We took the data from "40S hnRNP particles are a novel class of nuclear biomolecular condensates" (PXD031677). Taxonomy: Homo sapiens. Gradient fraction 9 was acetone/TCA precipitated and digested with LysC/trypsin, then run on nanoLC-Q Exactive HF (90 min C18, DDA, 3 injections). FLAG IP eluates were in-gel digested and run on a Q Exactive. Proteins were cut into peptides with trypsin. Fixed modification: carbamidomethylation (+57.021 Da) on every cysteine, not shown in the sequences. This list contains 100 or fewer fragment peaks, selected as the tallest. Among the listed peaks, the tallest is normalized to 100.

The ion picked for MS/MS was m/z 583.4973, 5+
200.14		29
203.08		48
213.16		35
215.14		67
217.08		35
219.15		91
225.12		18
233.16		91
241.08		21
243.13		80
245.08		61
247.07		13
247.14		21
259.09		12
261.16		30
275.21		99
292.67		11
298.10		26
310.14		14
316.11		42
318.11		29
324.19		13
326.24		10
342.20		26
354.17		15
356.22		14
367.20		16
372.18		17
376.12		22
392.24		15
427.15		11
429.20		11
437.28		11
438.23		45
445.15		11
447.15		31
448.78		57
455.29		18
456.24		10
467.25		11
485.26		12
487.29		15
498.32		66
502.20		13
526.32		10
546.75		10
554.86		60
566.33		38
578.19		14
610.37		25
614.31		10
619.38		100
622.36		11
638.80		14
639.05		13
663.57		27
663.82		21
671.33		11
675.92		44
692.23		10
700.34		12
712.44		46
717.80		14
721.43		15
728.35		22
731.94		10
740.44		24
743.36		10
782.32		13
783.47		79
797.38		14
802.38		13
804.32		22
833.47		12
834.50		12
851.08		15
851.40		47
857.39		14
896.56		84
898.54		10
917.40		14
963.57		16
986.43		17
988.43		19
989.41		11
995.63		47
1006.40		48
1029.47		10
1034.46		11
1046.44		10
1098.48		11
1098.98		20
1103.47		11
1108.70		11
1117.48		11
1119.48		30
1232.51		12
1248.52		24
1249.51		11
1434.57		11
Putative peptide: AMDEMNGKEIEGEEIEIVLAKPPDKK
Conf.: 0.99
Modifications: none; Elemental formula: C125H209N31O44S2; Theoretical neutral mass: 2912.4511 Da; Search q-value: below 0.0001; Organism: Homo sapiens; Order not shown by the fragments: A1-M2, G7-E9, G12-E13, P23-D24
Peaks accounted for:
- int. AK, 200.14
- b2, 203.08
- int. IV, 213.16
- int. EI-CO, 215.14
- int. DE-CO, 217.08
- int. EI-H2O, 225.12
- int. EE-H2O, 241.08
- int. EI, 243.13
- int. DE, 245.08
- int. MD, 247.07
- int. EE, 259.09
- y2, 275.21
- y5++, 292.67
- int. EGE-H2O, 298.10
- int. PPD, 310.14
- int. EGE, 316.11
- b3, 318.11
- int. EIV-H2O, 324.19
- int. IVL, 326.24
- int. EIV, 342.20
- int. EIE-H2O, 354.17
- int. IEI, 356.22
- int. EIE, 372.18
- int. MDE, 376.12
- y7++, 392.24
- int. KPPD, 438.23
- int. EGEE, 445.15
- b4, 447.15
- y8++, 448.78
- int. IEIV, 455.29
- int. EIEI, 485.26
- y4, 487.29
- y9++, 498.32
- y10++, 554.86
- y5-H2O, 566.33
- b5, 578.19
- y11-H2O++, 610.37
- y11++, 619.38
- y12++, 675.92
- b6, 692.23
- y6, 712.44
- b13++, 717.80
- y13-NH3++, 731.94
- y13++, 740.44
- b14++, 782.32
- y7, 783.47
- y15++, 833.47
- y8, 896.56
- y9, 995.63
- b9, 1006.40
- y10, 1108.70
- b10, 1119.48
- b11, 1248.52